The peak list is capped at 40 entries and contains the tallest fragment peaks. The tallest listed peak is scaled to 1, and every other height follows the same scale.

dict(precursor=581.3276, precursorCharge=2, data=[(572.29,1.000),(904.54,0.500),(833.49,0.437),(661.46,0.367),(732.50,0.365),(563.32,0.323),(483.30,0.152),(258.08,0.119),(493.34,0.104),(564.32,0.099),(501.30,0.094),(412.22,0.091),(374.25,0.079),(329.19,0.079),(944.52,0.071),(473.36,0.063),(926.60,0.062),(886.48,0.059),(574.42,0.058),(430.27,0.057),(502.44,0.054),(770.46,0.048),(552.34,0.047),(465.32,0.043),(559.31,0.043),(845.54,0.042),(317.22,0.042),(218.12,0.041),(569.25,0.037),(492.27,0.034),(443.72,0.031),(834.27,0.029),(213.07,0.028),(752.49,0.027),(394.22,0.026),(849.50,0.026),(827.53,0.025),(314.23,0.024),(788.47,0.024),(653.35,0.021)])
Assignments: 218.12 (y2 +AK), 317.22 (y3 +V), 374.25 (y4 +G), 473.36 (y5 +V), 574.42 (y6 +T), 661.46 (y7 +S), 732.50 (y8 +A), 833.49 (y9 +T), 904.54 (y10 +A), 258.08 (b3 +TGV), 329.19 (b4 +A), 430.27 (b5 +T), 501.30 (b6 +A), 788.47 (b9 +STV), 845.54 (b10 +G), 944.52 (b11 +V), 886.48 (y10-H2O), 493.34 (y11-H2O(2+)), 412.22 (b5-H2O), 483.30 (b6-H2O), 770.46 (b9-H2O), 827.53 (b10-H2O), 926.60 (b11-H2O), 572.29 (precursor-H2O(2+))
Top candidate: TGVATASTVGVAK
Estimated probability: 0.99
Runners-up: -
Theoretical neutral mass: 1160.6401 Da
Precursor error: +0.5 ppm
Bond coverage: 9 of 12
Protein: Lysostaphin resistance protein A (lyrA, A0A0H3KA40)
Species: Staphylococcus aureus
Order taken from the database: T1-V3, A12-K13

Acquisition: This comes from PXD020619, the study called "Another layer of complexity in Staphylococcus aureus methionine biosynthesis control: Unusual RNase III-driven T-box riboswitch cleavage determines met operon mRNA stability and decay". The specimen is from Staphylococcus aureus subsp. aureus str. Newman. Protease used: trypsin. Low-resolution MS/MS; allow 0.5 m/z on fragment masses.